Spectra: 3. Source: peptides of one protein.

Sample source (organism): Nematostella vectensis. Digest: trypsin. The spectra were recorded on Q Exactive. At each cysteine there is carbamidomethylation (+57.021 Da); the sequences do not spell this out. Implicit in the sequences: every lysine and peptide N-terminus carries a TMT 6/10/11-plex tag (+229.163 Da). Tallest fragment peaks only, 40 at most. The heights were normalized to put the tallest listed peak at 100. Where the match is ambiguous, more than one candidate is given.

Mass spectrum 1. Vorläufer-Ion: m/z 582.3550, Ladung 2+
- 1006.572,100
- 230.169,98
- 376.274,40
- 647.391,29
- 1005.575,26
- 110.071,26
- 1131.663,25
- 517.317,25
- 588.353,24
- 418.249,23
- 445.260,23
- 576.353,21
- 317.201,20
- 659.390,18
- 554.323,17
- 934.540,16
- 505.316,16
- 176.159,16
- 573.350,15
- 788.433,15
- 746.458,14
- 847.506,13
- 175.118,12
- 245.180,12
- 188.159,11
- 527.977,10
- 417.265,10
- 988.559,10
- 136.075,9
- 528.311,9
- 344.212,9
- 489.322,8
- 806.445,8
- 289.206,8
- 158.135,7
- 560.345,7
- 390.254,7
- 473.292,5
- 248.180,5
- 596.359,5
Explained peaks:
| m/z | ion |
|---|---|
| 230.169 | tag ion |
| 289.206 | a1 |
| 317.201 | b1 |
| 376.274 | y1 |
| 390.254 | a2 |
| 418.249 | b2 |
| 489.322 | a3 |
| 505.316 | y2 |
| 517.317 | b3 |
| 573.350 | prec-H2O^2 |
| 576.353 | y3 |
| 588.353 | b4 |
| 647.391 | y4 |
| 659.390 | b5 |
| 746.458 | y5 |
| 788.433 | b6 |
| 847.506 | y6 |
Proposed sequence: STVAAEK 99%

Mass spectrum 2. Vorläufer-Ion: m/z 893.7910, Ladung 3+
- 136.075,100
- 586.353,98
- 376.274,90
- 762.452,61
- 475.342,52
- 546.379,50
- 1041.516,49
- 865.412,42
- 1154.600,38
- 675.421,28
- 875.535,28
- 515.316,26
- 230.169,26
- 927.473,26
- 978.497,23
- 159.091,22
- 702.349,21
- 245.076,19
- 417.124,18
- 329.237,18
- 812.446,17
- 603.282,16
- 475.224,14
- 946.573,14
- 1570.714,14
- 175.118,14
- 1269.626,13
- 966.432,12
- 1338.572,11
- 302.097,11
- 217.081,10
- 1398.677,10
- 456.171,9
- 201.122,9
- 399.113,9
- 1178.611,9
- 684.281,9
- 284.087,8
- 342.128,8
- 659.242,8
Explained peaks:
| m/z | ion |
|---|---|
| 136.075 | immonium Y |
| 159.091 | immonium W |
| 201.122 | LS internal |
| 217.081 | SE internal |
| 230.169 | tag ion |
| 245.076 | ED internal |
| 284.087 | DEG-H2O internal |
| 302.097 | DEG internal |
| 329.237 | b1 |
| 342.128 | PED internal |
| 376.274 | y1 |
| 417.124 | DEGD internal |
| 456.171 | PEDN internal |
| 475.342 | y2 |
| 515.316 | b2 |
| 546.379 | y3 |
| 586.353 | b3 |
| 675.421 | y4 |
| 684.281 | PEDNID internal |
| 762.452 | y5 |
| 812.446 | b5 |
| 875.535 | y6 |
| 927.473 | b6 |
| 946.573 | y7 |
| 1041.516 | b7 |
| 1154.600 | b8 |
| 1269.626 | b9 |
| 1398.677 | b10 |
| 1570.714 | b12 |
Proposed sequence: VWAPEDNIDEGDYALSEAVK 99%

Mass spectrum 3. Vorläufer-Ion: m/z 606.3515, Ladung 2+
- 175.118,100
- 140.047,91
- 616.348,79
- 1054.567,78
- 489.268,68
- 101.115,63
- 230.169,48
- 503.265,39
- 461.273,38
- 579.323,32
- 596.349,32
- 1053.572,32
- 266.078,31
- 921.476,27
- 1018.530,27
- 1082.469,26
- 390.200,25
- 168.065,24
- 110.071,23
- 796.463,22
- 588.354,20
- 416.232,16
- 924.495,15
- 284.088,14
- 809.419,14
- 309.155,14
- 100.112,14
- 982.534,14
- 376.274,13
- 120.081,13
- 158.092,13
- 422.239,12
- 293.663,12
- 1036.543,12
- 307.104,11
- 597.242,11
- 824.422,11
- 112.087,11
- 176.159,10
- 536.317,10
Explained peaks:
| m/z | ion |
|---|---|
| 112.087 | immonium R-NH3 |
| 158.092 | y1-NH3 |
| 175.118 | y1 |
| 230.169 | tag ion |
| 309.155 | PPN internal |
| 416.232 | b2 |
| 422.239 | LPPN internal |
| 503.265 | b3 |
| 579.323 | y5-NH3 |
| 588.354 | a4 |
| 596.349 | y5 |
| 616.348 | b4 |
| 796.463 | y7 |
| 924.495 | b7 |
Proposed sequence: GESLPPNLR 99%

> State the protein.
Aminopeptidase (NEMVEDRAFT_v1g102784, A7S394).

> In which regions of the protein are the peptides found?
VWAPEDNIDEGDYALSEAVK (223-242), GESLPPNLR (692-700), STVAAEK (726-732).

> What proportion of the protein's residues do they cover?
4%, that is 36 of 865 residues.